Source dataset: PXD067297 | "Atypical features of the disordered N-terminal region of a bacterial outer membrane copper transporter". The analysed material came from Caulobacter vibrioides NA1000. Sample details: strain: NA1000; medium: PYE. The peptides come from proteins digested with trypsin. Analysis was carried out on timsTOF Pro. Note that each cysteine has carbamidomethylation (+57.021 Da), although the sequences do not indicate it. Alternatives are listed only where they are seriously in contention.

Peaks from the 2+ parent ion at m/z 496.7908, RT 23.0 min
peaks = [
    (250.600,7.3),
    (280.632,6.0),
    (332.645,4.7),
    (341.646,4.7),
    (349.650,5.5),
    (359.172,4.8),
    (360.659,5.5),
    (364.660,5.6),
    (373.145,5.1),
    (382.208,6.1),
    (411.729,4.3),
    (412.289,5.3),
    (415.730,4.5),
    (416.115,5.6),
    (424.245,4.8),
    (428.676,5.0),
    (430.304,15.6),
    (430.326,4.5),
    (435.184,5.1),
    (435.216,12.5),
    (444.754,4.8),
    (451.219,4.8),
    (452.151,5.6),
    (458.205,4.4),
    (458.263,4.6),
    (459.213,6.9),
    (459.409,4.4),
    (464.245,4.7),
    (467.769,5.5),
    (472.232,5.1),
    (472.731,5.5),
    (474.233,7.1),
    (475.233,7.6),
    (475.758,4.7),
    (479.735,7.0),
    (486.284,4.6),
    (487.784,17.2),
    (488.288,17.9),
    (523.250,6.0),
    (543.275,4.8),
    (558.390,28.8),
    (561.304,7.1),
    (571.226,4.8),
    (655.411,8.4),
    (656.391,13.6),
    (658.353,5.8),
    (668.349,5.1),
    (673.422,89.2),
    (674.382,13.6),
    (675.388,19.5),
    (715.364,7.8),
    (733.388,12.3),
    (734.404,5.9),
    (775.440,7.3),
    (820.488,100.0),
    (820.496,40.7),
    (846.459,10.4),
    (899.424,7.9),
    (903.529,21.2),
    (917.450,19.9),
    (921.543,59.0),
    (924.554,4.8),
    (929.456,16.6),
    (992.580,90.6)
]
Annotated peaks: y4 = 430.304, y5 = 558.390, y6 = 673.422, y7 = 820.496, y8 = 921.543, b4 = 435.184, b7 = 733.388, b8 = 846.459, y4-H2O = 412.289, y6-H2O = 655.411, y6-NH3 = 656.391, y8-H2O = 903.529, b6-H2O = 658.353, b7-H2O = 715.364, p-H2O 2+ = 487.784, p-NH3 2+ = 488.288, p = 992.580
Candidate: ATFDKIGLK - almost certain
Formula: C46H77N11O13
Calculated monoisotopic mass: 991.5702 Da
Mass error: -3.2 ppm
Share of listed intensity explained: 52%
Bond coverage: 7 of 8
Taxon: Caulobacter vibrioides